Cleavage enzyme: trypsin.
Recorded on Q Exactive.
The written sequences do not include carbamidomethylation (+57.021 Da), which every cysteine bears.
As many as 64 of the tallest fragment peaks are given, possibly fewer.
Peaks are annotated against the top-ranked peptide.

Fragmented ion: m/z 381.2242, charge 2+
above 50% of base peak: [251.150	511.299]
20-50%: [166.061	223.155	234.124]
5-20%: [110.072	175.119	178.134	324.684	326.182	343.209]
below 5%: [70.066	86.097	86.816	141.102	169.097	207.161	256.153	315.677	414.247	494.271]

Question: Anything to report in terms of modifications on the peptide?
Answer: No, none to report.

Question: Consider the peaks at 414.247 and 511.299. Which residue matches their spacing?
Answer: With a residue mass of 97.053, proline (P) matches the gap of 97.052.

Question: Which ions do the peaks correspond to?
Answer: 175.119 y1 +R | 343.209 y3 +PA | 414.247 y4 +A | 511.299 y5 +P | 256.153 y5++ | 324.684 y6++ +H | 251.150 b2 +LH | 326.182 y3-NH3 | 494.271 y5-NH3 | 223.155 a2 | 141.102 int(PA-CO) | 169.097 int(PA) | 70.066 P immonium | 86.097 L/I immonium | 110.072 H immonium

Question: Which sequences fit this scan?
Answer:
- LHPAPAR (99%)

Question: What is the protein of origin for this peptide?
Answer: Glycosyl transferase (FRAAL1236, Q0RRC3), residues 334 to 340.

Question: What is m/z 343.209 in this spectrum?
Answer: What appears at m/z 343.209 is y3, namely the last 3 residues (PAR), charge 1+.

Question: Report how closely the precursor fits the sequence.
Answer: The error is -0.7 ppm relative to the theoretical m/z of 381.2245.